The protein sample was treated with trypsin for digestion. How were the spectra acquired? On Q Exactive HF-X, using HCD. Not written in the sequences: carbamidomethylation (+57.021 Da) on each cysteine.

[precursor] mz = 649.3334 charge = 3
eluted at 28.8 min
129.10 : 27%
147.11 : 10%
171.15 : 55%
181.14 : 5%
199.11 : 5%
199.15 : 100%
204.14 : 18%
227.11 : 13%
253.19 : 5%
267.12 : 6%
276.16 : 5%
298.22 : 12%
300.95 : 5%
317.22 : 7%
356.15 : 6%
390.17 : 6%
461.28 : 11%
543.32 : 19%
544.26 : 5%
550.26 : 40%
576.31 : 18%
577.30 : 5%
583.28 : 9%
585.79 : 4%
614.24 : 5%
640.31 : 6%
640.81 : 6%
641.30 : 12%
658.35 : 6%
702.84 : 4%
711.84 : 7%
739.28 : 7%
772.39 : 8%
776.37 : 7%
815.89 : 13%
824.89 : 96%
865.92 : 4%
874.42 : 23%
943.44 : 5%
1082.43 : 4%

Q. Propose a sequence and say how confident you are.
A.
1. VVVPEEEETETKN(deam)GKEK: 98%

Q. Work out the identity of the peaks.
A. b2 (199.15), y14++ (824.89), a2 (171.15), y14+++ (550.26), y1-H2O (129.10), y15++ (874.42), y5 (576.31), y14-H2O++ (815.89), int. PE (227.11), b3 (298.22), y4 (461.28), y1 (147.11), y15+++ (583.28), y13++ (776.37), y12++ (711.84), int. PEE (356.15), int. PE-CO (199.11), int. PEEEE (614.24), y2 (276.16), b2-H2O (181.14), y15-NH3++ (865.92), y12-H2O++ (702.84)